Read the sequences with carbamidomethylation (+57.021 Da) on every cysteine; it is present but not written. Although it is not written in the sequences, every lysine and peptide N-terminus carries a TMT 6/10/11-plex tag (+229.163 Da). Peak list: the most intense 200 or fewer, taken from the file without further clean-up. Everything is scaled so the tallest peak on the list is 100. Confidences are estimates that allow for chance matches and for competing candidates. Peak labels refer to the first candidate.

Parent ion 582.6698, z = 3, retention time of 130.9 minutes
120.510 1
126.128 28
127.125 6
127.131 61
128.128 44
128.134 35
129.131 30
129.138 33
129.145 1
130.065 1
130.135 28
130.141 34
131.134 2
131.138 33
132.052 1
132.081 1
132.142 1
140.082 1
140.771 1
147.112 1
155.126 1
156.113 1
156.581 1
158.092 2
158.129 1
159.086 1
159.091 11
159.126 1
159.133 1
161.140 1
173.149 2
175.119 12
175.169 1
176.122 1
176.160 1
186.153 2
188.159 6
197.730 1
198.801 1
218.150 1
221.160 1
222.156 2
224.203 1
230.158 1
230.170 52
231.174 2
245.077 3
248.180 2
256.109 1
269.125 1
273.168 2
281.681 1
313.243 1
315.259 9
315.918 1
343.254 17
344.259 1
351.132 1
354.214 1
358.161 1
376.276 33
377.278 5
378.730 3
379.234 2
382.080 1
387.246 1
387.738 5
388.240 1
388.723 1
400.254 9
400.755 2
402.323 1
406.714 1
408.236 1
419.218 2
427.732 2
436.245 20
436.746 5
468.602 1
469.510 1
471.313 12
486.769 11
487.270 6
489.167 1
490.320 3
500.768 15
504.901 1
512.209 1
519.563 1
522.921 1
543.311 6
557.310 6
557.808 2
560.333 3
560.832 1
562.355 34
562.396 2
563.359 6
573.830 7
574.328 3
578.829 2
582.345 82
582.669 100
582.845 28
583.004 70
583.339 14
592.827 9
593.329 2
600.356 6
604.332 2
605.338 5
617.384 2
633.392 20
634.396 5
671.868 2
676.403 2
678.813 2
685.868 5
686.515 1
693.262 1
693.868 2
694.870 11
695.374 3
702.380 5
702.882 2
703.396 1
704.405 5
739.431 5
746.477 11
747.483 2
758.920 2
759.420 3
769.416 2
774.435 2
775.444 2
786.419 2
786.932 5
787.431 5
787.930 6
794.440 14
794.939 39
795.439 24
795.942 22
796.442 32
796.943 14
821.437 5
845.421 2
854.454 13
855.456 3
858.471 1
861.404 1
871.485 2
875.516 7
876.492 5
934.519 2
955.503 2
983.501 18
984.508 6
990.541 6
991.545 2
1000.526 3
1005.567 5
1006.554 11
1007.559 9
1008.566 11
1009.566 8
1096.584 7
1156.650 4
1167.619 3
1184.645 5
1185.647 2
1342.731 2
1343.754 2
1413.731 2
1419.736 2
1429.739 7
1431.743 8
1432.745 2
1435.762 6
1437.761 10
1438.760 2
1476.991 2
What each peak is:
y1 +K: 376.276
y2 +W: 562.355
y2 2+: 281.681
y3 +A: 633.392
y4 +L: 746.477
y5 +E: 875.516
y6 +D: 990.541
y7 2+ +R: 573.830
y9 2+ +QE: 702.380
b1 +I: 343.254
b2 +Q: 471.313
b3 +E: 600.356
b4 2+ +R: 378.730
b5 +D: 871.485
b5 2+: 436.245
b6 +E: 1000.526
b6 2+: 500.768
b7 2+ +L: 557.310
b8 +A: 1184.645
b8 2+: 592.827
b9 2+ +W: 685.868
y2-NH3 2+: 273.168
y6-H2O 2+: 486.769
y9-NH3 2+: 693.868
b4-NH3: 739.431
b5-NH3: 854.454
b5-NH3 2+: 427.732
b6-NH3: 983.501
b7-NH3: 1096.584
b8-NH3: 1167.619
a1: 315.259
a8: 1156.650
precursor 3+: 582.669
int. DE: 245.077
int. DEL: 358.161
immonium W: 159.091
intact tag: 230.170
reporter ion: 126.128
reporter ion: 127.125
reporter ion: 127.131
reporter ion: 128.128
reporter ion: 128.134
reporter ion: 129.131
reporter ion: 129.138
reporter ion: 129.145
reporter ion: 130.135
reporter ion: 130.141
reporter ion: 131.134
reporter ion: 131.138
reporter ion 13C: 132.142
intact tag 13C: 231.174
b1 13C: 344.259
y1 13C: 377.278
b4 2+ 13C: 379.234
b5 2+ 13C: 436.746
y6-H2O 2+ 13C: 487.270
b7 2+ 13C: 557.808
y2 13C: 563.359
y7 2+ 13C: 574.328
precursor 3+ 13C: 583.004
precursor 3+ 13C2: 583.339
b8 2+ 13C: 593.329
y3 13C: 634.396
y9 2+ 13C: 702.882
y4 13C: 747.483
b5-NH3 13C: 855.456
b6-NH3 13C: 984.508
y6 13C: 991.545
b8 13C: 1185.647
Proposed peptide: IQERDELAWK (prob. 99%)
PTMs: only the fixed ones
Formula: C73[13C]8H130N18[15N]2O22
Monoisotopic mass: 1744.9878 Da
Precursor mass error: -0.1 ppm
Bonds covered: 9 of 9
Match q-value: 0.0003
From protein: Alpha-2-macroglobulin receptor-associated protein (LRPAP1, P30533)
Location: 85-94
Organism: Homo sapiens
Measured neutral mass: 1744.988 Da

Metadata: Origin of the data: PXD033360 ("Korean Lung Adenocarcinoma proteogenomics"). The sample is from Homo sapiens. Sample details: material: lung tissue; clinical group: never-smoker lung adenocarcinoma without EGFR or ALK alteration; extract: tryptic peptides, high-pH reversed-phase fraction, global proteome; fraction: 15. Proteins were subjected to digestion with trypsin. MS2 spectra: HCD, acquired on Q Exactive.